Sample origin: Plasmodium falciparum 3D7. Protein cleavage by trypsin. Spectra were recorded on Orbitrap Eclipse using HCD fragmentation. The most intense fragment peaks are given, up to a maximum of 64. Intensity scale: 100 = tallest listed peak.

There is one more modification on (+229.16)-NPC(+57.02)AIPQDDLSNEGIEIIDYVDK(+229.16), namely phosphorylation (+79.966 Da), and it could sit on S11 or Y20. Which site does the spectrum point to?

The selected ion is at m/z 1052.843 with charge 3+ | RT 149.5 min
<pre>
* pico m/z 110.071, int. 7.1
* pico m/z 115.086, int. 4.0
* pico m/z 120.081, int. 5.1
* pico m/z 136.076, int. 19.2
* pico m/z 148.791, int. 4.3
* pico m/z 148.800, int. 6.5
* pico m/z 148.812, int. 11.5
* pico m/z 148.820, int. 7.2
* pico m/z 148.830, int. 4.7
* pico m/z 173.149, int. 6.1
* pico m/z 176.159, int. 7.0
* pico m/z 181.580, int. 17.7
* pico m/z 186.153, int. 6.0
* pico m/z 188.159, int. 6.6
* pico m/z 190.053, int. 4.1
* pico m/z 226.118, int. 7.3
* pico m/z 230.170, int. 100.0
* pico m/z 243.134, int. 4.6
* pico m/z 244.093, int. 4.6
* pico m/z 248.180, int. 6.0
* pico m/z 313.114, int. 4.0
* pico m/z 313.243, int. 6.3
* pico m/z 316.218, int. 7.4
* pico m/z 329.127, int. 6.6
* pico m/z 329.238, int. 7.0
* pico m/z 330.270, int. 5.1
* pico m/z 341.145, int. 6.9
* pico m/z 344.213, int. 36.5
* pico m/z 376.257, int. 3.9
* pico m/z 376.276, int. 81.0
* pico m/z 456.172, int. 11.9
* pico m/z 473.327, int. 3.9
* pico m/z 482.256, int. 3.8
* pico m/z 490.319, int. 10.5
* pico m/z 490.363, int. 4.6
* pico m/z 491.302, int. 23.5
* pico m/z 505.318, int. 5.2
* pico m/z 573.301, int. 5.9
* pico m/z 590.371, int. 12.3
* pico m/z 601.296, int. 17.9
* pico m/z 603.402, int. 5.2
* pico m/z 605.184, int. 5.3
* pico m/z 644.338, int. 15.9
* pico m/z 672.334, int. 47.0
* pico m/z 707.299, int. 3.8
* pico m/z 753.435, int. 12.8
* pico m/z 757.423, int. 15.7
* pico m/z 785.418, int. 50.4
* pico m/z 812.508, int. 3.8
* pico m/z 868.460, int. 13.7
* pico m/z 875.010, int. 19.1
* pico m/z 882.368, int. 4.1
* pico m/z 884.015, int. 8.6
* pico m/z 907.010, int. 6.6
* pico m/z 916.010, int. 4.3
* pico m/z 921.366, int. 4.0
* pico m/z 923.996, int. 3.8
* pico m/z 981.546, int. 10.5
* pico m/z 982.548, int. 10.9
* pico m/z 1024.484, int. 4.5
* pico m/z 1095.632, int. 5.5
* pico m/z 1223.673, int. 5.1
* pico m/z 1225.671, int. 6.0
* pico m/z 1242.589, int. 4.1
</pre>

The modification is on S11: (+229.16)-NPC(+57.02)AIPQDDLS(+79.97)NEGIEIIDYVDK(+229.16). Putting the modification on S11 matches y4 at 753.435, y5 at 868.460 and y6 at 981.546; putting it on Y20 does not.

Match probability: 99%
What each peak is: 230.170 [tag ion] | 376.276 [y1] | 785.418 [b5] | 672.334 [b4] | 344.213 [b1] | 491.302 [y2] | 136.076 [Y immonium] | 601.296 [b3] | 644.338 [a4] | 757.423 [a5] | 868.460 [y5] | 753.435 [y4] | 590.371 [y3] | 456.172 [internal PQDD] | 982.548 [y6+i] | 981.546 [y6] | 316.218 [a1] | 226.118 [internal PQ] | 341.145 [internal PQD] | 329.127 [internal PC(+57.02)A] | 573.301 [a3] | 1223.673 [y8] | 243.134 [internal IE] | 244.093 [internal QD]